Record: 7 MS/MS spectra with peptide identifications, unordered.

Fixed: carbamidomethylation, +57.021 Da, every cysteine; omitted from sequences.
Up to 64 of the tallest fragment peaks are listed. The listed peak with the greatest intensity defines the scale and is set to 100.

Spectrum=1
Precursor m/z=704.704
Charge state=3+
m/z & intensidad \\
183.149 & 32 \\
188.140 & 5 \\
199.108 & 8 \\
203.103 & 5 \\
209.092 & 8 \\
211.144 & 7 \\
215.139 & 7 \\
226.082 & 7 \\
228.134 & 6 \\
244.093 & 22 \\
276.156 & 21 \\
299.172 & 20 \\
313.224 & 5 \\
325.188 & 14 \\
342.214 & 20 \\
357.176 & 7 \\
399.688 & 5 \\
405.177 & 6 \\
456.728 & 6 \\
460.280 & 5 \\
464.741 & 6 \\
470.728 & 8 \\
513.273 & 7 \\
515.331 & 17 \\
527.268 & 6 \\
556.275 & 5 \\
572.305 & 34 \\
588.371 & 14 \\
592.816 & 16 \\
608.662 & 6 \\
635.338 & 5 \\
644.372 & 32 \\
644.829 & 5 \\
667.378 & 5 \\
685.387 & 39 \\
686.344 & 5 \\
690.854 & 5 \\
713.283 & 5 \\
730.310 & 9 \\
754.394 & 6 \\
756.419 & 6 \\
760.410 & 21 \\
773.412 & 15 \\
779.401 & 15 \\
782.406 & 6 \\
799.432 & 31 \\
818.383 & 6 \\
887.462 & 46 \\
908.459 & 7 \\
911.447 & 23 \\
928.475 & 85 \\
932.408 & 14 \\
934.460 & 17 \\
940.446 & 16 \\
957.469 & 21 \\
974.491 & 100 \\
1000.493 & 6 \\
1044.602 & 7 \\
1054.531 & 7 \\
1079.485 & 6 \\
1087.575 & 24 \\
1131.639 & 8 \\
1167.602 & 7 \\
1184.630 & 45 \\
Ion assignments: 515.331 y4 | 644.372 y5 +E | 773.412 y6 +E | 887.462 y7 +N | 974.491 y8 +S | 1087.575 y9 +L | 1184.630 y10 +P | 592.816 y10(2+) | 342.214 b3 +KNV | 572.305 b5 +TE | 685.387 b6 +L | 799.432 b7 +N | 928.475 b8 +E | 464.741 b8(2+) | 513.273 b9(2+) +P | 934.460 b16(2+) | 957.469 y8-NH3 | 1167.602 y10-NH3 | 325.188 b3-NH3 | 667.378 b6-H2O | 782.406 b7-NH3 | 911.447 b8-NH3 | 183.149 internal-PL-CO | 211.144 internal-PL | 226.082 internal-NE-H2O | 228.134 internal-LN | 244.093 internal-NE | 357.176 internal-ELN
Hits:
1. KNVTELNEPLSNEERNLL	very strong

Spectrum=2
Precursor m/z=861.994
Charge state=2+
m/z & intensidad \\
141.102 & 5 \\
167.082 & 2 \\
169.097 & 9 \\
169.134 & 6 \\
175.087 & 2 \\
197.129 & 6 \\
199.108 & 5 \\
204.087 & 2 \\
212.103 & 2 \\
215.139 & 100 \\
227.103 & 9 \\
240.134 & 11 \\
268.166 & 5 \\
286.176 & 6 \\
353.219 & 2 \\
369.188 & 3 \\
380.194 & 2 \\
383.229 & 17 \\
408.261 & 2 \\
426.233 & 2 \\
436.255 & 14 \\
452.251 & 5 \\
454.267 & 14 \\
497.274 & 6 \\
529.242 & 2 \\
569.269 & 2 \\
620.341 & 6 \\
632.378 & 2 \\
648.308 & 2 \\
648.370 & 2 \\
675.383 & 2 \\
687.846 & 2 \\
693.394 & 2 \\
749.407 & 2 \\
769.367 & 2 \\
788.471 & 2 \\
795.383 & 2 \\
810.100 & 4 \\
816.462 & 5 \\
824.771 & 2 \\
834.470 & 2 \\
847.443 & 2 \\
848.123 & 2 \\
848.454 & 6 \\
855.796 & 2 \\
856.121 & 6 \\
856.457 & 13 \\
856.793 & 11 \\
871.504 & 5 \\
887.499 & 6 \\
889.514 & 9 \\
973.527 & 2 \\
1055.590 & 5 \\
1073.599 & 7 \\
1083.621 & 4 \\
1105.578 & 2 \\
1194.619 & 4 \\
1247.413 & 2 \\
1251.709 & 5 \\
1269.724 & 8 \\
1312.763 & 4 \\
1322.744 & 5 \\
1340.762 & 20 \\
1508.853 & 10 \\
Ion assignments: 215.139 y2 +PV | 286.176 y3 +A | 383.229 y4 +P | 834.470 y9 | 454.267 b4 | 693.394 b7 +PAA | 889.514 b9 +PV | 1073.599 b11 +PS | 1269.724 b13 +PV | 1340.762 b14 +A | 1508.853 b16 +PA | 197.129 y2-H2O | 268.166 y3-H2O | 816.462 y9-H2O | 1083.621 y12-H2O | 788.471 y17-H2O(2+) | 240.134 b2-H2O | 436.255 b4-H2O | 675.383 b7-H2O | 871.504 b9-H2O | 1055.590 b11-H2O | 1251.709 b13-H2O | 1322.744 b14-H2O | 1312.763 a14 | 141.102 internal-PA-CO | 169.097 internal-PA | 452.251 internal-PSPVA
Hits:
1. EKPVPAAPVPSPVAPAPV	strong

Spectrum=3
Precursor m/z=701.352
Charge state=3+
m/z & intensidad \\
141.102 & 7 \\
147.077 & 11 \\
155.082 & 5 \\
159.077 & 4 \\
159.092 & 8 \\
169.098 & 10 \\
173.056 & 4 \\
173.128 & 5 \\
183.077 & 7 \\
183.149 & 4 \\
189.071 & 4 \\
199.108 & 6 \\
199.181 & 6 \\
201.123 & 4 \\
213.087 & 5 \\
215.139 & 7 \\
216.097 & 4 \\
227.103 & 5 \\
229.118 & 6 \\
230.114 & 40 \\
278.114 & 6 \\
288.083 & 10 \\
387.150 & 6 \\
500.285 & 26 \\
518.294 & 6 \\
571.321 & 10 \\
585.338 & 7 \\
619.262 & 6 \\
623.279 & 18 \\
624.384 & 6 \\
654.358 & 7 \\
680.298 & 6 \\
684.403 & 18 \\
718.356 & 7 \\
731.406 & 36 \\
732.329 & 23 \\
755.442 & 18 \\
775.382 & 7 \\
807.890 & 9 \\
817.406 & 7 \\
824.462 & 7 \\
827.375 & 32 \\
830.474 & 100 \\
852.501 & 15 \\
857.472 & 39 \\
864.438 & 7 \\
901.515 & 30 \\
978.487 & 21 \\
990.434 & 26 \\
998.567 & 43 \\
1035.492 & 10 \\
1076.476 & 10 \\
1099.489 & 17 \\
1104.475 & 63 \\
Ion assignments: 147.077 y2 +AG | 731.406 y7 | 830.474 y8 +V | 901.515 y9 +A | 998.567 y10 +P | 173.056 b2 +DG | 288.083 b3 +D | 387.150 b4 +V | 623.279 b6 +VH | 680.298 b7 +G | 827.375 b8 +F | 990.434 b9 +Y | 1104.475 b10 +N | 807.890 b15(2+) | 864.438 b16(2+) +I | 978.487 b18(2+) +VE | 1076.476 a10 | 141.102 internal-PA-CO | 169.098 internal-PA | 201.123 internal-VE-CO | 229.118 internal-VE | 278.114 internal-YN | 624.384 internal-PAVSRI
Hits:
1. DGDVVHGFYNPAVSRIVEAG	very strong

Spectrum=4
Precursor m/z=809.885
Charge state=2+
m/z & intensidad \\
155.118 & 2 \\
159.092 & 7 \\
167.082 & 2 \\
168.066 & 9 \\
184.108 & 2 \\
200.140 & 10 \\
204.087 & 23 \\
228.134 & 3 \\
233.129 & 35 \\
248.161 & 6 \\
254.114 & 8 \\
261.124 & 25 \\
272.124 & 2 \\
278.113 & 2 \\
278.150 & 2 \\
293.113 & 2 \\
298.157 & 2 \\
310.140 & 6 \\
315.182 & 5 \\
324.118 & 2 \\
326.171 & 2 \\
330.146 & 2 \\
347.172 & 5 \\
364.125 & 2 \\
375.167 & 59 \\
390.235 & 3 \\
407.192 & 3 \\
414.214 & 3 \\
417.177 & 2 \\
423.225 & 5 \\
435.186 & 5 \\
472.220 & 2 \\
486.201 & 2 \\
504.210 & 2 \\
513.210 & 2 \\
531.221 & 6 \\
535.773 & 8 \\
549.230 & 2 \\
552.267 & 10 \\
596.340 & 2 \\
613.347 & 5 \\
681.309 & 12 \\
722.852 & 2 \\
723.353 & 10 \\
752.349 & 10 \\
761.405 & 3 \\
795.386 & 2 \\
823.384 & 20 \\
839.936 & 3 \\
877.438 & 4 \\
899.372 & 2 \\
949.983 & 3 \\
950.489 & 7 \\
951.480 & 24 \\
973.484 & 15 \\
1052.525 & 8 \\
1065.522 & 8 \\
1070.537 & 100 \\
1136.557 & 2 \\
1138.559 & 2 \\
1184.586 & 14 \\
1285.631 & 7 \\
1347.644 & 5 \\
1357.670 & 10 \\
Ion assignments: 248.161 y2 +KT | 390.235 y4 +AA | 761.405 y7 +LEE | 973.484 y9 +PD | 1070.537 y10 +P | 535.773 y10(2+) | 1184.586 y11 +N | 1347.644 y12 +Y | 722.852 y13(2+) +P | 272.124 b3 +SSP | 435.186 b4 +Y | 549.230 b5 +N | 1052.525 y10-H2O | 254.114 b3-H2O | 417.177 b4-H2O | 531.221 b5-H2O | 407.192 a4 | 310.140 internal-PPD | 326.171 internal-PDL | 375.167 internal-PYN | 423.225 internal-PPDL | 472.220 internal-PYNP | 552.267 internal-PPDLE | 681.309 internal-PPDLEE
Hits:
1. SSPYNPPDLEEAAKT	very strong

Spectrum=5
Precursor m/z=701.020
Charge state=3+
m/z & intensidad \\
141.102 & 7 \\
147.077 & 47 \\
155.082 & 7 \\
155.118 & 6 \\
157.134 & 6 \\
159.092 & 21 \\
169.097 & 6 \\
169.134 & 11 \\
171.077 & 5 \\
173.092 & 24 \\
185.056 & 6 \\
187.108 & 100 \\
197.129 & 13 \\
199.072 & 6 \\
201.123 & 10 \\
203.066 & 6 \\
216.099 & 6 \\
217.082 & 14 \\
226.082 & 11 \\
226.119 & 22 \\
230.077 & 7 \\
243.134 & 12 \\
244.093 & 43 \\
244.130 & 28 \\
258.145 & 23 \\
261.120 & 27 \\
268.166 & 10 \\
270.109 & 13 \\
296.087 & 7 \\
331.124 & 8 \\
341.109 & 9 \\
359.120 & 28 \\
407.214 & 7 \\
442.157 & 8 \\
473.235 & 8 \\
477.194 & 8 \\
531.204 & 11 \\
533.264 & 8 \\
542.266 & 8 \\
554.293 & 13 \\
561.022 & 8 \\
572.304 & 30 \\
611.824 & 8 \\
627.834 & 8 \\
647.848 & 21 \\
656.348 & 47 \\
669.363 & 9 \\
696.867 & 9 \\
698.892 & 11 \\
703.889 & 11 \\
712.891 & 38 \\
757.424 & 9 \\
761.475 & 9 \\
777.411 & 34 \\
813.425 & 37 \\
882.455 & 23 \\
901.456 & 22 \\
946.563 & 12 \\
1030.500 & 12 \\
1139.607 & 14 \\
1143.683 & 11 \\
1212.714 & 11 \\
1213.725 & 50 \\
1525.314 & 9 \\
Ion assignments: 147.077 y1 +Q | 261.120 y2 +N | 477.194 y4 +TD | 244.093 b3 +GAD | 473.235 b5 +KT | 572.304 b6 +V | 757.424 b8 +KG | 1139.607 b12 | 656.348 b14(2+) +TA | 712.891 b15(2+) +L | 777.411 b16(2+) +E | 359.120 y3-NH3 | 531.204 y5-NH3 | 226.082 b3-H2O | 554.293 b6-H2O | 611.824 b13-H2O(2+) | 703.889 b15-H2O(2+) | 216.099 a3 | 270.109 internal-GPD | 331.124 internal-TDN
Hits:
1. GADKTVKGPDGLTALEATDNQ	very strong

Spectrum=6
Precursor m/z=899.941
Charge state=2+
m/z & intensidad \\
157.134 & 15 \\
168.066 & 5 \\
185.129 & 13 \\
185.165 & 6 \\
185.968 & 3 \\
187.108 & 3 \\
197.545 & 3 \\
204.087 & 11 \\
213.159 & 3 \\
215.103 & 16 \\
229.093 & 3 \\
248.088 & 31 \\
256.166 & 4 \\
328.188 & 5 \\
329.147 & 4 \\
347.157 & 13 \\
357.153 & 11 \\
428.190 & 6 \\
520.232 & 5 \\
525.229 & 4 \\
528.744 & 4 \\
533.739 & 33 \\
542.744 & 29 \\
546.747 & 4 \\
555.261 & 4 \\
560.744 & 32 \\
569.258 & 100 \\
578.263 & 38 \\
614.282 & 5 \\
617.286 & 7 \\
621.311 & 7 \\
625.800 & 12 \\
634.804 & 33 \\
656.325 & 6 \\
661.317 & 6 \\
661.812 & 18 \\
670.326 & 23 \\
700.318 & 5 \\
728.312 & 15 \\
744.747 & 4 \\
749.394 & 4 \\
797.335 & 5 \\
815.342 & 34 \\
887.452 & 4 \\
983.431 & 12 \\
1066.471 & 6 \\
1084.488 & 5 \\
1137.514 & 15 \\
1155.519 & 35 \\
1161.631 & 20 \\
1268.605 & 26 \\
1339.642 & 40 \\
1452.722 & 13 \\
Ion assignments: 248.088 y2 +DN | 347.157 y3 +V | 229.093 b2 +NN | 357.153 b3 +Q | 428.190 b4 +A | 728.312 b6 +YH | 815.342 b7 +S | 983.431 b9 +PA | 1084.488 b10 +T | 542.744 b10(2+) | 1155.519 b11 +A | 578.263 b11(2+) | 1268.605 b12 +L | 634.804 b12(2+) | 1339.642 b13 +A | 670.326 b13(2+) | 1452.722 b14 +I | 329.147 y3-H2O | 797.335 b7-H2O | 1066.471 b10-H2O | 533.739 b10-H2O(2+) | 1137.514 b11-H2O | 569.258 b11-H2O(2+) | 625.800 b12-H2O(2+) | 661.317 b13-H2O(2+) | 661.812 b13-NH3(2+) | 700.318 a6 | 157.134 internal-AL-CO | 185.129 internal-AL | 185.165 internal-IV-CO | 187.108 internal-VD-CO | 213.159 internal-IV | 215.103 internal-VD | 256.166 internal-ALA | 328.188 internal-IVD
Hits:
1. NNQAYHSPATALAIVDN	very strong

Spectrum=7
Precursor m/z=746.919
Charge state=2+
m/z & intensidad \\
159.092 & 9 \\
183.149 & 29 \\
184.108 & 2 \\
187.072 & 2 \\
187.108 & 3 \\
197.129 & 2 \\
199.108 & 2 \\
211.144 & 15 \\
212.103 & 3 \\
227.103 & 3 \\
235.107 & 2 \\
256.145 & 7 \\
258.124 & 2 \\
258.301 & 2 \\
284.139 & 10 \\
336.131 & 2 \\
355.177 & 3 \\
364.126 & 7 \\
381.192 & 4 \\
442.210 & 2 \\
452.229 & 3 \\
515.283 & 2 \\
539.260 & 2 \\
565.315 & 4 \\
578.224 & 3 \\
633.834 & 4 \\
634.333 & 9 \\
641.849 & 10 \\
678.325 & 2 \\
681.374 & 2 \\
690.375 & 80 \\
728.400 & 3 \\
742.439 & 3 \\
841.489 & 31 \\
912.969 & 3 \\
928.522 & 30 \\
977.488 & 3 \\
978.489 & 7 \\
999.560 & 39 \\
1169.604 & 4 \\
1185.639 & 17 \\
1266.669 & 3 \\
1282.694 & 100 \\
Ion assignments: 841.489 y7 | 928.522 y8 +S | 999.560 y9 +A | 1185.639 y10 +W | 1282.694 y11 +P | 641.849 y11(2+) | 690.375 y12(2+) +P | 211.144 b2 +LP | 565.315 b5 +PWA | 681.374 b12(2+) | 634.333 b6-H2O | 183.149 a2 | 256.145 internal-PW-CO | 258.124 internal-WA | 284.139 internal-PW | 355.177 internal-PWA | 381.192 internal-PPW | 442.210 internal-PWAS | 452.229 internal-PPWA | 539.260 internal-PPWAS | 159.092 immonium W
Hits:
1. LPPWASPQTVQRL	very strong

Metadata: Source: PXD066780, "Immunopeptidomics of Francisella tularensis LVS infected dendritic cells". The study identifies MHC class II peptides from Francisella tularensis presented by mouse bone marrow-derived dendritic cells infected with the LVS strain or its dsbA deletion mutant, with lipopolysaccharide-stimulated uninfected cells as controls. It also compares the proteomes of in vitro cultured LVS and LVS dsbA mutant bacteria by label-free quantitation. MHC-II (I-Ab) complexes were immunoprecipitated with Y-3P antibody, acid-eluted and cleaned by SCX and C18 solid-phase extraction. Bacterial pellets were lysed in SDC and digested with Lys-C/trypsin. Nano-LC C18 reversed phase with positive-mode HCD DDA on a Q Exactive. A protease was not used on the sample before the peptides were measured. These spectra were measured on Q Exactive.